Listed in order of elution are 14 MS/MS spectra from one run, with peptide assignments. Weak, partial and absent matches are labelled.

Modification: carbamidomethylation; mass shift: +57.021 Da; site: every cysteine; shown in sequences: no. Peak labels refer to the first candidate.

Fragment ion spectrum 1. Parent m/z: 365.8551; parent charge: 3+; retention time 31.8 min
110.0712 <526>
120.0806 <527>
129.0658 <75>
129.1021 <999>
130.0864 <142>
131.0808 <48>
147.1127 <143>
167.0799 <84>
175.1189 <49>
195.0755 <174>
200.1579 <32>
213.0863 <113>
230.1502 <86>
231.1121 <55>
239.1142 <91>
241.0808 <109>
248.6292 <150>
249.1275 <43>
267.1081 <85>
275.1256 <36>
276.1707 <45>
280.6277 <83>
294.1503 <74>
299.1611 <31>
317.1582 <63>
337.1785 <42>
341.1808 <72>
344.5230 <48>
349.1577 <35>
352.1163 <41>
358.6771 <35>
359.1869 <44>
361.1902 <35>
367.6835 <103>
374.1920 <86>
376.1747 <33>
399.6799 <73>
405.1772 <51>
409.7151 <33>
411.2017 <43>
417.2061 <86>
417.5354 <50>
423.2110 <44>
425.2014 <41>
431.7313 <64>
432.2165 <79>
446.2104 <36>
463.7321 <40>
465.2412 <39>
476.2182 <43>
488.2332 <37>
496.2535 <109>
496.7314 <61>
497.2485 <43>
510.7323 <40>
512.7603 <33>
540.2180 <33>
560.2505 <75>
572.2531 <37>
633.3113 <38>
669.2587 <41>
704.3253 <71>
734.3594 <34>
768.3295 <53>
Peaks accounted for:
| m/z | ion |
|---|---|
| 147.11 | y1+ +K |
| 294.15 | y2+ +M(ox) |
| 540.22 | y4+ +DM |
| 669.26 | y5+ +E |
| 768.33 | y6+ +V |
| 512.76 | y8++ +KK |
| 129.10 | y1-H2O+ |
| 130.09 | y1-NH3+ |
| 230.15 | y2-CH4SO+ |
| 361.19 | y3-CH4SO+ |
| 476.22 | y4-CH4SO+ |
| 704.33 | y6-CH4SO+ |
| 344.52 | prec-CH4SO+++ |
Call: AKKVEDMM(ox)K (prob. 75%) / AKKVEDM(ox)MK (prob. 15%)
Same sequence; the site is what is uncertain.
Observed mass: 1094.543 Da

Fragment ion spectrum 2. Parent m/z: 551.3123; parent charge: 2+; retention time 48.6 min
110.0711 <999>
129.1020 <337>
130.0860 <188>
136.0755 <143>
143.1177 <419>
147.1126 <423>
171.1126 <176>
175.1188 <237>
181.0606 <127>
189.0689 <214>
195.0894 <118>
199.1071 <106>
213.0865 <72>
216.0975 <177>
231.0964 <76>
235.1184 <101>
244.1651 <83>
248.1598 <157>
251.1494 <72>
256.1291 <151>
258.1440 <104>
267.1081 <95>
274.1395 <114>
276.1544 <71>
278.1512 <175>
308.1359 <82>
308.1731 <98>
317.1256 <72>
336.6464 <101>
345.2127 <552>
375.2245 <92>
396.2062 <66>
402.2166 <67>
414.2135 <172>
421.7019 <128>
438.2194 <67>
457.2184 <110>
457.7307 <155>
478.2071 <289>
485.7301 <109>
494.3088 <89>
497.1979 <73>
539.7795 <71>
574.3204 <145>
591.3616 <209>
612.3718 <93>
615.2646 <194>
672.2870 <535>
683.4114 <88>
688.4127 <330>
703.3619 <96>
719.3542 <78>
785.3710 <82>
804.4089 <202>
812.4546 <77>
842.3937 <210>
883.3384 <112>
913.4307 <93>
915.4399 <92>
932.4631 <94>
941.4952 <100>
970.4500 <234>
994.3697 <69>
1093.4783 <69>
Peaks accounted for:
| m/z | ion |
|---|---|
| 147.11 | y1+ +K |
| 494.31 | y4+ +PHL |
| 591.36 | y5+ +P |
| 688.41 | y6+ +P |
| 414.21 | b3+ +YLH |
| 129.10 | y1-H2O+ |
| 130.09 | y1-NH3+ |
| 396.21 | b3-H2O+ |
| 110.07 | Imm-H |
| 136.08 | Imm-Y |
Call: YLHPPPHLK (prob. 99%)
PTMs: none | Precursor error: -2.8 ppm | Observed mass: 1100.610 Da
Probable second peptide in the scan: MGAGLGHGMDR/2 at m/z 551.25, with y1+ 175.12, b2+ 189.07, b4+ 317.13, y4+ 478.21, y5+ 615.26, y6+ 672.29, y7+ 785.37, y8+ 842.39, y9+ 913.43, y10+ 970.45

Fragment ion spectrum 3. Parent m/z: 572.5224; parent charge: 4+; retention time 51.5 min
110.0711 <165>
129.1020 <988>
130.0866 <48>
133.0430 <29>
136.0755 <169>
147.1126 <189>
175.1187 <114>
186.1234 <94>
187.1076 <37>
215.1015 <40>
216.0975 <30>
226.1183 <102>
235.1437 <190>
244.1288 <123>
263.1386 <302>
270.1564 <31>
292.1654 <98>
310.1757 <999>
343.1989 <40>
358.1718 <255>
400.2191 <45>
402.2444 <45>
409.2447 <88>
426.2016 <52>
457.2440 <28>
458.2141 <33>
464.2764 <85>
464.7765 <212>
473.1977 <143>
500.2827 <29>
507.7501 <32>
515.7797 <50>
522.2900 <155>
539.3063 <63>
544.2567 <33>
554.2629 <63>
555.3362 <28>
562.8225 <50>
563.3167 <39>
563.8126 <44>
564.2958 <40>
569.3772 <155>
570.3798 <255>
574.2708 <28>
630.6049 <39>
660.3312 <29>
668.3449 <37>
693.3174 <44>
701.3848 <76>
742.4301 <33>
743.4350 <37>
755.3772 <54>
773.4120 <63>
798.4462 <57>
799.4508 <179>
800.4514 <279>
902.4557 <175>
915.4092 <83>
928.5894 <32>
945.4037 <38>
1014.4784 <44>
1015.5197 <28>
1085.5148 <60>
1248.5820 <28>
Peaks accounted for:
| m/z | ion |
|---|---|
| 175.12 | y1+ +R |
| 402.24 | y3+ +QV |
| 539.31 | y4+ +H |
| 270.16 | y4++ |
| 668.34 | y5+ +E |
| 755.38 | y6+ +S |
| 915.41 | y7+ +C |
| 458.21 | y7++ |
| 1014.48 | y8+ +V |
| 507.75 | y8++ |
| 1085.51 | y9+ +A |
| 1248.58 | y10+ +Y |
| 693.32 | y11++ +H |
| 945.40 | y15++ |
| 630.60 | y15+++ |
| 110.07 | Imm-H |
| 133.04 | Imm-C(cam) |
| 136.08 | Imm-Y |
Call: IGKVDCTQHYAVCSEHQVR (prob. 99%)
PTMs: only the fixed ones | Precursor error: -1.3 ppm | Observed mass: 2286.060 Da

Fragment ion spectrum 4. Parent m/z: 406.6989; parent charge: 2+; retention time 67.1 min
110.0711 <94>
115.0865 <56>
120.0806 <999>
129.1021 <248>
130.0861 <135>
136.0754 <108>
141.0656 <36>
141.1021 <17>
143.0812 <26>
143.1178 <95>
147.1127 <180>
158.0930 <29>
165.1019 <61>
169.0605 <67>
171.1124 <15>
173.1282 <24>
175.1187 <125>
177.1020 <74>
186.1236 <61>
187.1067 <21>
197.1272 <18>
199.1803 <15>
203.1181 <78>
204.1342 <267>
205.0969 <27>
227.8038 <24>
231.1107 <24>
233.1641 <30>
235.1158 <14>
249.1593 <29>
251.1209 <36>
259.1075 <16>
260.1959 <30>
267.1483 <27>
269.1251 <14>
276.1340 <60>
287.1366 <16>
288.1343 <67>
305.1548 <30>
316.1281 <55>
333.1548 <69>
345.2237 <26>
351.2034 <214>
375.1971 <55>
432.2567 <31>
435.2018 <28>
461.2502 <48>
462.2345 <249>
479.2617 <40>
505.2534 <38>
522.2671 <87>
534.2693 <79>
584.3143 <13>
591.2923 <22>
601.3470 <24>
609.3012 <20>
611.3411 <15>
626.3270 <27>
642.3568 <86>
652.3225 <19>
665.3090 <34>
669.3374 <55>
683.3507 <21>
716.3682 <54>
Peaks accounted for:
| m/z | ion |
|---|---|
| 147.11 | y1+ +K |
| 204.13 | y2+ +G |
| 351.20 | y3+ +F |
| 479.26 | y4+ +Q |
| 626.33 | y5+ +F |
| 683.35 | y6+ +G |
| 129.10 | y1-H2O+ |
| 130.09 | y1-NH3+ |
| 186.12 | y2-H2O+ |
| 187.11 | y2-NH3+ |
| 461.25 | y4-H2O+ |
| 462.23 | y4-NH3+ |
| 609.30 | y5-NH3+ |
| 305.15 | y5-NH3++ |
| 169.06 | b2-H2O+ |
| 316.13 | b3-H2O+ |
| 177.10 | int. GF-CO |
| 205.10 | int. GF |
| 276.13 | int. FQ |
| 333.15 | int. GFQ |
| 120.08 | Imm-F |
Call: EGFQFGK (prob. 99%)
PTMs: none | Precursor error: -3.9 ppm | Observed mass: 811.383 Da

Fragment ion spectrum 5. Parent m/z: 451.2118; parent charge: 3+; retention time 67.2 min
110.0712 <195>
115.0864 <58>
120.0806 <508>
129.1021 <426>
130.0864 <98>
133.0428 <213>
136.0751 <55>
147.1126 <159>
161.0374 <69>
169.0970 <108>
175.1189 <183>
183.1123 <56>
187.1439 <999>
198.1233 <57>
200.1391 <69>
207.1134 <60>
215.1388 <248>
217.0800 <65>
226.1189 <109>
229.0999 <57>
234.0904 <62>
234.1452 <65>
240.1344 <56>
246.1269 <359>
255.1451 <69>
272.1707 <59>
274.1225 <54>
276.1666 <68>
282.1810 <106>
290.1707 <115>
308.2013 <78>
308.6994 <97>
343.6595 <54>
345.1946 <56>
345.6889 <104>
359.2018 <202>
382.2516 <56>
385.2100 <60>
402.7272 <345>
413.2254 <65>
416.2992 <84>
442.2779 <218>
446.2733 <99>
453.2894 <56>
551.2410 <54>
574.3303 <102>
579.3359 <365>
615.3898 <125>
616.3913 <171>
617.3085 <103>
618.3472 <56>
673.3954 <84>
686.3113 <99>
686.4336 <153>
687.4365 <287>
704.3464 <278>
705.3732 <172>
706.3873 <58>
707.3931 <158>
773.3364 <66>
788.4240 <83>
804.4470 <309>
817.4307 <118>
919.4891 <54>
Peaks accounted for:
| m/z | ion |
|---|---|
| 175.12 | y1+ +R |
| 276.17 | y2+ +T |
| 413.23 | y3+ +H |
| 207.11 | y3++ |
| 704.35 | y6+ +SGF |
| 817.43 | y7+ +L |
| 274.12 | b2+ +CI |
| 133.04 | a1+ |
| 246.13 | a2+ |
| 110.07 | Imm-H |
| 120.08 | Imm-F |
Call: CICTLSGFHTR (prob. 99%)
PTMs: only the fixed ones | Precursor error: -2.7 ppm | Observed mass: 1350.614 Da

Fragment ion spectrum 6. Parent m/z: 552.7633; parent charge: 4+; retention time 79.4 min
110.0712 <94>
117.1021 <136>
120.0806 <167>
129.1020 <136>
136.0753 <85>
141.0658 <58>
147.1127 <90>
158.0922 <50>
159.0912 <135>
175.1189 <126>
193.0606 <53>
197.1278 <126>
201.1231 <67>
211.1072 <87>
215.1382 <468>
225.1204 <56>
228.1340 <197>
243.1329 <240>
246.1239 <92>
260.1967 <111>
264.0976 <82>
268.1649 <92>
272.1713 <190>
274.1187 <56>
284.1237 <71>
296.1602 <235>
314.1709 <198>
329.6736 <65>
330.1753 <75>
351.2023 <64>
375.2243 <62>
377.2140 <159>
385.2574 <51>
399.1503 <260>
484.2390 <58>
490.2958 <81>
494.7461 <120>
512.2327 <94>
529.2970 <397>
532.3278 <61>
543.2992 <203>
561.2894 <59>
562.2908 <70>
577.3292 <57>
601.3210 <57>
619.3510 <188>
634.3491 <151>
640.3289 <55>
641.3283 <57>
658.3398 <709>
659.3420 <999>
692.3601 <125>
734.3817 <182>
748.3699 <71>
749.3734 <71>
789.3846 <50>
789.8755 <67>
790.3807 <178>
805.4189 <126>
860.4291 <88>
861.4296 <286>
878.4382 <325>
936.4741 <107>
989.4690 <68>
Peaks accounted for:
| m/z | ion |
|---|---|
| 175.12 | y1+ +R |
| 377.21 | y3+ +TT |
| 490.30 | y4+ +L |
| 577.33 | y5+ +S |
| 634.35 | y6+ +G |
| 936.47 | y9+ +NST |
| 601.32 | y11++ +HK |
| 789.88 | y14++ +FDD |
| 158.09 | y1-NH3+ |
| 110.07 | Imm-H |
| 120.08 | Imm-F |
| 159.09 | Imm-W |
Call: QDISWFDDHKNSTGSLTTR (prob. 90%)
PTMs: none | Precursor error: -0.1 ppm | Observed mass: 2207.024 Da
Probable second peptide in the scan: ELAMPGEDLK/2 at m/z 551.78, with y1+ 147.11, b2+ 243.13, y2+ 260.20, b3+ 314.17, y3+ 375.22, y5+ 561.29, y6+ 658.34, y7+ 789.38

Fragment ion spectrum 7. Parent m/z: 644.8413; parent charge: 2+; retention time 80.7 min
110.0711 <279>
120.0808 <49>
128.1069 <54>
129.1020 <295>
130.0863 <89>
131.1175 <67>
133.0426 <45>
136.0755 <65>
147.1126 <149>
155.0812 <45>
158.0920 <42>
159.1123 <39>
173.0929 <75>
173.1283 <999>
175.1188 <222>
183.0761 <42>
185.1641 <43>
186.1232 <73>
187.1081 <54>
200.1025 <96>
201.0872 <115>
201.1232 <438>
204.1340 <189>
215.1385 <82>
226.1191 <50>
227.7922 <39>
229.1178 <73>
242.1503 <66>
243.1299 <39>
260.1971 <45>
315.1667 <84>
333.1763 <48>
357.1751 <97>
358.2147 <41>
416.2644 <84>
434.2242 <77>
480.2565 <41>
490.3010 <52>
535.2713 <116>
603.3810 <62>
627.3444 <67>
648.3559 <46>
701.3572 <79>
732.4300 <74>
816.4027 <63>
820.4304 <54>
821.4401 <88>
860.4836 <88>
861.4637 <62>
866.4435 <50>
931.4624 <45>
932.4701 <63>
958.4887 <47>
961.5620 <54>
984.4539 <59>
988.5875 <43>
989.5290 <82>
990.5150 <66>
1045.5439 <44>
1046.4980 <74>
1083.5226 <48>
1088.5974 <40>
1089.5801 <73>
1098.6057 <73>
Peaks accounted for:
| m/z | ion |
|---|---|
| 147.11 | y1+ +K |
| 260.20 | y2+ +L |
| 732.43 | y6+ |
| 860.48 | y7+ +Q |
| 989.53 | y8+ +E |
| 1088.60 | y9+ +V |
| 201.09 | b2+ +AE |
| 129.10 | y1-H2O+ |
| 130.09 | y1-NH3+ |
| 183.08 | b2-H2O+ |
| 173.09 | a2+ |
Call: AEVEQQKDTLK (prob. 90%)
PTMs: none | Precursor error: +0.8 ppm | Observed mass: 1287.668 Da
Probable second peptide in the scan: TVVSGSCAAHSLLITTEGK/3 at m/z 644.33, with b2+ 201.12, y2+ 204.13, y3+ 333.18, y4+ 434.22, y5+ 535.27, y6+ 648.36, y9+ 961.56

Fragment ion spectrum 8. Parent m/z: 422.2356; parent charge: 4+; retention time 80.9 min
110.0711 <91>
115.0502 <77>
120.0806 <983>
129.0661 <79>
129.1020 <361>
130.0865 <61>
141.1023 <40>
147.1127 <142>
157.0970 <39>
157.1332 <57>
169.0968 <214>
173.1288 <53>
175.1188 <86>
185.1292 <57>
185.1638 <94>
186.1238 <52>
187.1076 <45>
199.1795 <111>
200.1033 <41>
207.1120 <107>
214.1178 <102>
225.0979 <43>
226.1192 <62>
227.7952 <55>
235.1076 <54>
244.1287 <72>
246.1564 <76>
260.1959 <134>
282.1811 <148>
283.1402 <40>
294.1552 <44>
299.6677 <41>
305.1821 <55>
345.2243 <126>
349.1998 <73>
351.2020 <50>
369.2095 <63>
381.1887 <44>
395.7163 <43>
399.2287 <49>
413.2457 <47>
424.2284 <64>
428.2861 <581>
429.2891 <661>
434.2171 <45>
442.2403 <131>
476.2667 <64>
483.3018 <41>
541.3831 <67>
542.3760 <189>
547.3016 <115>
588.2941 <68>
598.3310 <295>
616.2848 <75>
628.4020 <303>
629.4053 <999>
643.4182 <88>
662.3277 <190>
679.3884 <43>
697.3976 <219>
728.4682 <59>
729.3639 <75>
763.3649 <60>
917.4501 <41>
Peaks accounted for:
| m/z | ion |
|---|---|
| 147.11 | y1+ +K |
| 305.18 | y3+ +SA |
| 442.24 | y4+ +H |
| 598.33 | y6+ +GV |
| 299.67 | y6++ |
| 697.40 | y7+ +V |
| 349.20 | y7++ |
| 235.11 | b2+ +FS |
| 763.36 | b7+ |
| 129.10 | y1-H2O+ |
| 130.09 | y1-NH3+ |
| 424.23 | y4-H2O+ |
| 679.39 | y7-H2O+ |
| 207.11 | a2+ |
| 294.16 | int. GVH |
| 381.19 | int. GVHS |
| 110.07 | Imm-H |
| 120.08 | Imm-F |
Call: FSDKDGLLIVGVHSAK (prob. 90%)
PTMs: none | Precursor error: -0.9 ppm | Observed mass: 1684.913 Da

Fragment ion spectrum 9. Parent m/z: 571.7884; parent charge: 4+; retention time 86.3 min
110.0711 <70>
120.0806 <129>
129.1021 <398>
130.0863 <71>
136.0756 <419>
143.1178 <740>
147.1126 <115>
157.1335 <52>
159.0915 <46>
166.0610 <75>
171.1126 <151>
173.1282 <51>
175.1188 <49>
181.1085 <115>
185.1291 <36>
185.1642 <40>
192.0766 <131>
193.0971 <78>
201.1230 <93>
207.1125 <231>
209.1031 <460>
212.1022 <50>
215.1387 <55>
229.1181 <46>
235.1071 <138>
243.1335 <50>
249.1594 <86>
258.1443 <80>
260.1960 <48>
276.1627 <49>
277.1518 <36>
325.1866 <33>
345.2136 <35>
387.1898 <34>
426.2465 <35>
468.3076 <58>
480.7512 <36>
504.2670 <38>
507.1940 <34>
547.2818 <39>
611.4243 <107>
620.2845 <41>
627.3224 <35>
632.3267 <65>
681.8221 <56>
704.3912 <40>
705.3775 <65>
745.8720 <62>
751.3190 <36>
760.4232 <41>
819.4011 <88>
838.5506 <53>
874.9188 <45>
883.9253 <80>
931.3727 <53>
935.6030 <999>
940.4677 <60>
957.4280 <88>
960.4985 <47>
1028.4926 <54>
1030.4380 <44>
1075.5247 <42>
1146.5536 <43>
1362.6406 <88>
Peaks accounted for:
| m/z | ion |
|---|---|
| 147.11 | y1+ +K |
| 632.33 | y5+ |
| 760.42 | y6+ +K |
| 960.50 | y8+ +AE |
| 480.75 | y8++ |
| 1075.52 | y9+ +D |
| 1146.55 | y10+ +A |
| 1362.64 | y12+ +SE |
| 681.82 | y12++ |
| 745.87 | y13++ +K |
| 819.40 | y14++ +F |
| 171.11 | b2+ +GI |
| 883.93 | b16++ |
| 940.47 | b17++ +L |
| 627.32 | b17+++ |
| 129.10 | y1-H2O+ |
| 130.09 | y1-NH3+ |
| 258.14 | y2-H2O+ |
| 387.19 | y3-H2O+ |
| 874.92 | b16-H2O++ |
| 143.12 | a2+ |
| 120.08 | Imm-F |
| 136.08 | Imm-Y |
Call: GIAYIEFKSEADAEKNLEEK (prob. 99%)
PTMs: none | Precursor error: -1.1 ppm | Observed mass: 2283.124 Da

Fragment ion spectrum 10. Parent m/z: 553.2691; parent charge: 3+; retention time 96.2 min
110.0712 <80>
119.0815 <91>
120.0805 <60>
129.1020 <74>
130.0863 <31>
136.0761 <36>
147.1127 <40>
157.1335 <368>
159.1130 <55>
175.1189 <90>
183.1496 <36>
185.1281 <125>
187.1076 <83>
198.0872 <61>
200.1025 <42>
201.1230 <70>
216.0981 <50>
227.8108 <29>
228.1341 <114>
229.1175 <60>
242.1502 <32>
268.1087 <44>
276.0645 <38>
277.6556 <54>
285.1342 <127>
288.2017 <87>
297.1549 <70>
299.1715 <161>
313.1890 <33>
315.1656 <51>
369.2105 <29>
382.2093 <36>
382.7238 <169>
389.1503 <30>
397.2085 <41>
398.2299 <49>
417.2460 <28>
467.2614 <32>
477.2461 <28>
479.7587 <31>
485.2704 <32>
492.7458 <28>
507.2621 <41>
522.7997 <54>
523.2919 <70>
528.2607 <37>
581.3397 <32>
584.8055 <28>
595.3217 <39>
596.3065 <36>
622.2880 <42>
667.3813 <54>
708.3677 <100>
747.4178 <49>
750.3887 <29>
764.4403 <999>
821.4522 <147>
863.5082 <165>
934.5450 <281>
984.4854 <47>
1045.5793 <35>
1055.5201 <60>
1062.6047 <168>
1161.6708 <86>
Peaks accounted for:
| m/z | ion |
|---|---|
| 147.11 | y1+ +K |
| 507.26 | y4+ +SCL |
| 622.29 | y5+ +D |
| 750.39 | y6+ +K |
| 984.49 | y8+ +SF |
| 492.75 | y8++ |
| 1055.52 | y9+ +A |
| 528.26 | y9++ |
| 584.81 | y10++ +L |
| 129.10 | y1-H2O+ |
| 130.09 | y1-NH3+ |
| 120.08 | Imm-F |
Call: TCDLLASFKDSCLK (prob. 90%)
PTMs: only the fixed ones | Precursor error: +0.2 ppm | Observed mass: 1656.785 Da
Probable second peptide in the scan: ALQSVVQAVPLHELR/3 at m/z 553.99, with y1+ 175.12, b2+ 185.13, y2+ 288.20, b3+ 313.19, y3+ 417.25, y6+ 764.44, y7+ 863.51, y8+ 934.55, y9+ 1062.60, y10+ 1161.67

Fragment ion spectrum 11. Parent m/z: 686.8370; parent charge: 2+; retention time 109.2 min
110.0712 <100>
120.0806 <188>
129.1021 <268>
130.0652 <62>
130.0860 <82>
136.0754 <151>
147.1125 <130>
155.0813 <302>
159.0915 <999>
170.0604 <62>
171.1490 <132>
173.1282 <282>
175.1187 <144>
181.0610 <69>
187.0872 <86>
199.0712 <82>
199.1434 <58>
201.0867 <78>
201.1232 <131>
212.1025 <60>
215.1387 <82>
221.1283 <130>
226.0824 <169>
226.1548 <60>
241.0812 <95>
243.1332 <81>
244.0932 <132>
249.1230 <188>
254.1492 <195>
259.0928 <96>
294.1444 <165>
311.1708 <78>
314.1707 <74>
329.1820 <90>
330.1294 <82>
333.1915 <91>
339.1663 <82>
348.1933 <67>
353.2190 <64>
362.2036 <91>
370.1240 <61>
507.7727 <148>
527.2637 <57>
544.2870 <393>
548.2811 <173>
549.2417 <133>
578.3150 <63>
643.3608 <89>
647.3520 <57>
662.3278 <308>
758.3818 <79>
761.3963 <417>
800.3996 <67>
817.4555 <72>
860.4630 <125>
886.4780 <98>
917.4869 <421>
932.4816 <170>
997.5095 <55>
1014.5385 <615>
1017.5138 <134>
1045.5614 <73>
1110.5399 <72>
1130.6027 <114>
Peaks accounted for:
| m/z | ion |
|---|---|
| 175.12 | y1+ +R |
| 549.24 | y4+ +NME |
| 662.33 | y5+ +L |
| 761.40 | y6+ +V |
| 860.46 | y7+ +V |
| 917.49 | y8+ +G |
| 1014.54 | y9+ +P |
| 507.77 | y9++ |
| 997.51 | y9-NH3+ |
| 254.15 | int. PGV |
| 353.22 | int. PGVV |
| 159.09 | Imm-W |
Call: GDWPGVVLNMER (prob. 99%)
PTMs: none | Precursor error: -0.8 ppm | Observed mass: 1371.659 Da
Probable second peptide in the scan: SIQLDGLVWGASK/2 at m/z 687.37, with y1+ 147.11, b2+ 201.12, b3+ 329.18, y4+ 362.20, y5+ 548.28, y6+ 647.35, y8+ 817.46, y9+ 932.48, y10+ 1045.56

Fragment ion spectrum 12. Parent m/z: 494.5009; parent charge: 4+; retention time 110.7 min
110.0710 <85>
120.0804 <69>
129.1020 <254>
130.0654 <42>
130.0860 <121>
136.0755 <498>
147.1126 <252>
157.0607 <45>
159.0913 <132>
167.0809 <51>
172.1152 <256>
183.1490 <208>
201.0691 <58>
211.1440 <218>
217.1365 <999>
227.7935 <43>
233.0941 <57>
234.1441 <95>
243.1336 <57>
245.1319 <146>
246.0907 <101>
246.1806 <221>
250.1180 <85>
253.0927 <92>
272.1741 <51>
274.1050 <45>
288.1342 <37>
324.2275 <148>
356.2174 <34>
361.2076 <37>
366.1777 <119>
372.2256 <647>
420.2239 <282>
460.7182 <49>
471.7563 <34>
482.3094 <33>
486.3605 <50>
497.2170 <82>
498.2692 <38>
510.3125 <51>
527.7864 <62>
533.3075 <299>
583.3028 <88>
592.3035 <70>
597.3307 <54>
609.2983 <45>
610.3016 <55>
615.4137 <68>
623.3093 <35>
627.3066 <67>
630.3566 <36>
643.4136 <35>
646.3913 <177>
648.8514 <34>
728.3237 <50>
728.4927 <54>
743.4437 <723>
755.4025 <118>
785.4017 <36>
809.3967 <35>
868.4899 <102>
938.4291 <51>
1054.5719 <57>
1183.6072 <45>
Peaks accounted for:
| m/z | ion |
|---|---|
| 147.11 | y1+ +K |
| 246.18 | y2+ +V |
| 471.76 | y8++ |
| 253.09 | b2+ +DH |
| 366.18 | b3+ +L |
| 497.22 | b4+ +M |
| 610.30 | b5+ +L |
| 129.10 | y1-H2O+ |
| 130.09 | y1-NH3+ |
| 110.07 | Imm-H |
| 136.08 | Imm-Y |
Call: DHLMLYPYHLSDIMVK (prob. 90%)
PTMs: none | Precursor error: +0.1 ppm | Observed mass: 1973.974 Da
Probable second peptide in the scan: MNYSDAIEWLKEHDVK/4 at m/z 495.24, with b2+ 246.09, y3+ 361.21, y4+ 498.27, y5+ 627.31, y6+ 755.40, y7+ 868.49, y8+ 1054.57, y9+ 1183.61

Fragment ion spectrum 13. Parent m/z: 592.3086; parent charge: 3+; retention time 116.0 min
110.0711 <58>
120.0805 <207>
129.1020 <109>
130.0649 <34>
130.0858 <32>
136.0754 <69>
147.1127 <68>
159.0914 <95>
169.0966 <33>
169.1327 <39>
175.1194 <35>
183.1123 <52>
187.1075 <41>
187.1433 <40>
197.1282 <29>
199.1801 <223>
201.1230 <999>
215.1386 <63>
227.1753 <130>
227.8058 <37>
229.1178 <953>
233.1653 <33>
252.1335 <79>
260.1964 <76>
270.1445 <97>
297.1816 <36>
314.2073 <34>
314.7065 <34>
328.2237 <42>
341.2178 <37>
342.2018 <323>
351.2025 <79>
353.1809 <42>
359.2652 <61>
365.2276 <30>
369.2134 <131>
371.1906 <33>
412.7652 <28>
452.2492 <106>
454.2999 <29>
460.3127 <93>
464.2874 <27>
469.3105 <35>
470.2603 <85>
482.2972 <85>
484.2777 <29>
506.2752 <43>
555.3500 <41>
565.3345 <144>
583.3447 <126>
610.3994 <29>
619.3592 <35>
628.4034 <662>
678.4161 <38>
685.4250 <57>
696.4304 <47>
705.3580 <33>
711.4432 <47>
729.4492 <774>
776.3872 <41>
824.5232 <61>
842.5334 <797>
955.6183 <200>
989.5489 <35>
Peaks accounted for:
| m/z | ion |
|---|---|
| 175.12 | y1+ +R |
| 506.28 | y4+ +LMS |
| 619.36 | y5+ +I |
| 989.55 | y8+ +EIQ |
| 229.12 | b2+ +LD |
| 201.12 | a2+ |
| 353.18 | int. EIQ-H2O |
| 371.19 | int. EIQ |
| 484.28 | int. EIQI |
| 159.09 | Imm-W |
Call: LDQDWKEIQILMSR (prob. 90%)
PTMs: none | Precursor error: -2.5 ppm | Observed mass: 1773.904 Da
Probable second peptide in the scan: DLIITPATVLK/2 at m/z 592.37, with y1+ 147.11, y2+ 260.20, b3+ 342.20, y3+ 359.27, y4+ 460.31, y6+ 628.40, y7+ 729.45, y8+ 842.53, y9+ 955.62

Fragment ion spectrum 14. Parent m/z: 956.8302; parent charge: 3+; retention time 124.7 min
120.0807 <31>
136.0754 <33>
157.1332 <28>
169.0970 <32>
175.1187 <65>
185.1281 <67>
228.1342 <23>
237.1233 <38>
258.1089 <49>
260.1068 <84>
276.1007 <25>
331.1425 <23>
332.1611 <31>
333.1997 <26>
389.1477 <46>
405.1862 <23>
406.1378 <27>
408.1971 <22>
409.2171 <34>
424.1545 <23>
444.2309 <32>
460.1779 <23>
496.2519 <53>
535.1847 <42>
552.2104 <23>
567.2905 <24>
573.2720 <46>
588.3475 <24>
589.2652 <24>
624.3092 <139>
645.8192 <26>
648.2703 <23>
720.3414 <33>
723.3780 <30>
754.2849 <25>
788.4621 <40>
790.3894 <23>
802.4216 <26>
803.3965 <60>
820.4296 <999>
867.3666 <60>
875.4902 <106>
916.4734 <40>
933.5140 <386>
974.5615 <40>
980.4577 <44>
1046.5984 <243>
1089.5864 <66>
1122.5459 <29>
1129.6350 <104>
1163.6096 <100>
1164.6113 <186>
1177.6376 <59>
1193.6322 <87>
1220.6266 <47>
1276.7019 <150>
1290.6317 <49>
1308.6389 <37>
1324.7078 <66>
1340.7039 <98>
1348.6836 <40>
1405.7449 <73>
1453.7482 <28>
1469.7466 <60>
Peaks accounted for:
| m/z | ion |
|---|---|
| 175.12 | y1+ +R |
| 588.35 | y5+ |
| 788.46 | y7+ +SL |
| 875.49 | y8+ +S |
| 974.56 | y9+ +V |
| 1089.59 | y10+ +D |
| 1220.63 | y11+ +M |
| 1348.68 | y12+ +Q |
| 1122.55 | b11+ |
| 1308.64 | b13+ +VS |
| 409.22 | b8-H2O++ |
| 1290.63 | b13-H2O+ |
| 645.82 | b13-H2O++ |
Call: DTLLASHPSAEVSIVQMDVSSLQSVVR (prob. 90%)
PTMs: none | Precursor error: -0.4 ppm | Observed mass: 2867.469 Da
Probable second peptide in the scan: LAMQEFM(ox)ILPVGASSFR/2 at m/z 956.99, with b2+ 185.13, y4+ 496.25, y5+ 567.29, b5+ 573.27, y6+ 624.31, b6+ 720.34, y7+ 723.38, y8+ 820.43, b7+ 867.37, y9+ 933.51, b8+ 980.46, y10+ 1046.60, y11+ 1193.63, y12+ 1340.70, y13+ 1469.75

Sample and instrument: The sample was prepared from Mus musculus. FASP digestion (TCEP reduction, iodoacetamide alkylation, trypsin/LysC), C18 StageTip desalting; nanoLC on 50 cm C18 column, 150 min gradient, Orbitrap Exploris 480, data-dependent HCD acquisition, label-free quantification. Proteins were cut into peptides with trypsin. Instrument = Orbitrap Exploris 480; fragmentation = HCD.